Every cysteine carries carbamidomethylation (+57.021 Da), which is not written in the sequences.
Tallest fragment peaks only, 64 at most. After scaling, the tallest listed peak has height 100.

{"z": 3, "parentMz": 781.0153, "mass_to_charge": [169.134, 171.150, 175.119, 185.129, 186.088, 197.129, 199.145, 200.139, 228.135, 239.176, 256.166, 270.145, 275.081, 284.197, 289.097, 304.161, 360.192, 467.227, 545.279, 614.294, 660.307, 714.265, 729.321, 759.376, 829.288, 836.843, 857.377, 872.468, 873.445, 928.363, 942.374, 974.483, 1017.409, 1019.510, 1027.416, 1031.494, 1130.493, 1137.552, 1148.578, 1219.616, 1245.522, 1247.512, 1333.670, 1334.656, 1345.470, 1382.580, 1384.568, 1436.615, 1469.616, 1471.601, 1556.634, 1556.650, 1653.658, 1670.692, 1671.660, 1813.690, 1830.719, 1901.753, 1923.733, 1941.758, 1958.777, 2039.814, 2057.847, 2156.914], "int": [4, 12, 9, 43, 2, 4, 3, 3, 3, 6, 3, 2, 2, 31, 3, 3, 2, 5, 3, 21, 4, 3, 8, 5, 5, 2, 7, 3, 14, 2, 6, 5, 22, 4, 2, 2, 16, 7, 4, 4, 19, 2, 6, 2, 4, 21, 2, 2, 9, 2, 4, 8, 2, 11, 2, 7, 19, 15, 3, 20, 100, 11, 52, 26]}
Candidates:
* AIVVGACNSSHDICQDFYER, 99%
Monoisotopic mass: 2340.0263 Da
Precursor error: -1.0 ppm
Share of listed intensity explained: 79%
Cleavages seen: 18 of 19
Protein match: FAD/NAD(P)-binding domain-containing protein (SMACR_05687, A0A8S8ZW16)
Residues: 417-436
Organism: Sordaria macrospora
Order not fixed by the main ion series: A1-I2
Assignments:
y(1) 175.119
y(2) 304.161
y(3) 467.227
y(4) 614.294
y(5) 729.321
y(6) 857.377
y(7) 1017.409
y(8) 1130.493
y(9) 1245.522
y(10) 1382.580
y(11) 1469.616
y(12) 1556.650
y(13) 1670.692
y(14) 1830.719
y(15) 1901.753
y(16) 1958.777
y(17) 2057.847
y(18) 2156.914
b(2) 185.129
b(3) 284.197
y(13)-NH3 1653.658
y(14)-NH3 1813.690
y(15)-H2O²⁺ 942.374
y(16)-NH3 1941.758
VV-CO internal 171.150
VV internal 199.145
VGA internal 228.135
VVG internal 256.166
CN internal 275.081
CQ internal 289.097

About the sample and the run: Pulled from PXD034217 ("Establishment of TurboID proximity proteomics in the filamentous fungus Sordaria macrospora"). Sample organism: Sordaria macrospora. Enzyme used for proteolysis: trypsin. The instrument was Q Exactive HF. Processing: isotope clusters collapsed and converted to charge 1; other peaks left as measured.